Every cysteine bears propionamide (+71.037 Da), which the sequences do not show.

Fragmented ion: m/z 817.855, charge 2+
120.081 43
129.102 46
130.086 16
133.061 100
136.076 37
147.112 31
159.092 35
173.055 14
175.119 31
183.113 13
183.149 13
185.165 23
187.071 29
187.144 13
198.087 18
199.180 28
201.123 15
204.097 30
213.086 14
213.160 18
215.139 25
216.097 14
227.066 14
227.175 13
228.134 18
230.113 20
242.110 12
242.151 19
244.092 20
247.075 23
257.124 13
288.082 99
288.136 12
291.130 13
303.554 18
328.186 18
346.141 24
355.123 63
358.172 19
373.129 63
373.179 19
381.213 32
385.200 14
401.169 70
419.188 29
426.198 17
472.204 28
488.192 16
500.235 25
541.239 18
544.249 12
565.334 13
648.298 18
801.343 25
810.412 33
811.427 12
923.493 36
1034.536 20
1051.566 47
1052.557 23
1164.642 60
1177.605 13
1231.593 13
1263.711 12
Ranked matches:
* DGDLVDWWTQQSAN 0.99
Chemical formula: C71H99N19O26 | Explained intensity: 33% | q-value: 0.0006 | Organism: Bos taurus | Specificity: one end was not made by the enzyme | Stretches of unproven order: D1-G2, D6-W7, T9-Q10
Ions assigned: [(133.061, "y1"), (159.092, "imm W"), (173.055, "b2"), (187.071, "y2-NH3"), (204.097, "y2"), (288.082, "b3"), (291.130, "y3"), (328.186, "int(DLV)"), (358.172, "int(TQQ)"), (401.169, "b4"), (419.188, "y4"), (488.192, "int(DWW)"), (500.235, "b5"), (544.249, "int(WTQQ)"), (648.298, "y6"), (801.343, "b7")]

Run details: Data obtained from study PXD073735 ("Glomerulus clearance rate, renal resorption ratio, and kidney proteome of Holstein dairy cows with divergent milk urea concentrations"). The analysed material came from Bos taurus. Protein digestion was performed with trypsin. Measurements were performed with Q Exactive HF as the instrument.